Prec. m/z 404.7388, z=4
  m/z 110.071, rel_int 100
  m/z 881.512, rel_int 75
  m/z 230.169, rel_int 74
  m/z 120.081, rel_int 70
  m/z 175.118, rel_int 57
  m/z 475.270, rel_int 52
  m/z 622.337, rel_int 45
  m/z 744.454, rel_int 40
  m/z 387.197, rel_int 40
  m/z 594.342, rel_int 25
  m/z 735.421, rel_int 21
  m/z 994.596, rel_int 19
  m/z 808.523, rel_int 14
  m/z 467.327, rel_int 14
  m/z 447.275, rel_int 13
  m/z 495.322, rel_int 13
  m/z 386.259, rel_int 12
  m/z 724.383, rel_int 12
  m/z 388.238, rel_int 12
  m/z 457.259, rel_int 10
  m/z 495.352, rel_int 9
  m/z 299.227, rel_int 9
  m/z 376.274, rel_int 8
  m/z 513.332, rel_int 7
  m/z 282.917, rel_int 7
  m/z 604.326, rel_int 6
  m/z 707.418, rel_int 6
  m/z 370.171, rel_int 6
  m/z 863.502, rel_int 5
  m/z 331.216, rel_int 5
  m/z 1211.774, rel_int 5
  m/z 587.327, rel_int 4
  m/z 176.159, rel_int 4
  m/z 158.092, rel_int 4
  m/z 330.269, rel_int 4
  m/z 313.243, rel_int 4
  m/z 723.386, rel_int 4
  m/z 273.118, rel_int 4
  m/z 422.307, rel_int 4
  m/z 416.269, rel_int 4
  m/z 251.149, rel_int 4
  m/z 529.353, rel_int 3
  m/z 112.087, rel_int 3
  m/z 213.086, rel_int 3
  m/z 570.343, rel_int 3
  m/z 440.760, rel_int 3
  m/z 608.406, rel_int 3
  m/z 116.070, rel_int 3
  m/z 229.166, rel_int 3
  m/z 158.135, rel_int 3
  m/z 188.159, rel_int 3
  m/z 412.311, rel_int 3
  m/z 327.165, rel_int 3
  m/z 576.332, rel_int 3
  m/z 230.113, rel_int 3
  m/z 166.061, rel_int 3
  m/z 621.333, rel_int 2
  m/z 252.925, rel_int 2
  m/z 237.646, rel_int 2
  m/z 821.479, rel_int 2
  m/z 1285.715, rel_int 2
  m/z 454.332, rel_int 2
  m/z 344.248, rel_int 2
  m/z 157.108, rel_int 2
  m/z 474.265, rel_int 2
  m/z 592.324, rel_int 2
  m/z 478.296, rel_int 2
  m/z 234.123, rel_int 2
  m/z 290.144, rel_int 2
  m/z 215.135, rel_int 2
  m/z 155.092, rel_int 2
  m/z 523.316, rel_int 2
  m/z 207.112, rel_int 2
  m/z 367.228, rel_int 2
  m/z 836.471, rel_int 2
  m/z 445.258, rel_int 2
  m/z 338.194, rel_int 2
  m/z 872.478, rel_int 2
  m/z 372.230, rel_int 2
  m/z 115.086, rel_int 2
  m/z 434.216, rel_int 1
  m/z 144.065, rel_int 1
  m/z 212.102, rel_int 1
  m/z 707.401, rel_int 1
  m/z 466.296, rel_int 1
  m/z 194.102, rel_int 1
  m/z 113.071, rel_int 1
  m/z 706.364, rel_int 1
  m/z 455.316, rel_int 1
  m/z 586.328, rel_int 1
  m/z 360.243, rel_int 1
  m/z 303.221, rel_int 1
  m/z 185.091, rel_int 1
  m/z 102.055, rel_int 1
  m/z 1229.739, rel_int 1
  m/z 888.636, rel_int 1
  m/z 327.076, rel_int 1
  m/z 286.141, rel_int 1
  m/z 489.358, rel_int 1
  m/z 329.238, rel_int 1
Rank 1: (tmt)-TGSFLHK(tmt)PDR
ID confidence: confident, 99%
Elemental formula: C67[13C]8H120N18[15N]2O19
Calculated mass: 1614.9248 Da
Error: +0.8 ppm
Explained intensity: 79%
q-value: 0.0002
Species: Nematostella vectensis
Residues the ladder does not order: none
Explained peaks:
110.071 → H immonium
112.087 → R-NH3 immonium
120.081 → F immonium
157.108 → y1-H2O
158.092 → y1-NH3
175.118 → y1
185.091 → int. PD-CO
194.102 → y3++
213.086 → int. PD
230.169 → cleaved tag
251.149 → int. LH
273.118 → y2-NH3
290.144 → y2
303.221 → a1
331.216 → b1
360.243 → a2
370.171 → y3-NH3
387.197 → y3
388.238 → b2
447.275 → a3
455.316 → int. K(tmt)P
457.259 → b3-H2O
467.327 → int. HK(tmt)-CO
475.270 → b3
495.322 → int. HK(tmt)
570.343 → int. K(tmt)PD
594.342 → a4
604.326 → b4-H2O
608.406 → int. LHK(tmt)
622.337 → b4
707.401 → int. HK(tmt)PD
735.421 → b5
744.454 → y4
863.502 → y5-H2O
872.478 → b6
881.512 → y5
994.596 → y6
1229.739 → b7
1285.715 → y9

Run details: Material from Nematostella vectensis was analysed. Recorded for this sample: material: decellularized mesoglea (extracellular matrix). Cleaved with trypsin. Instrument used: Q Exactive.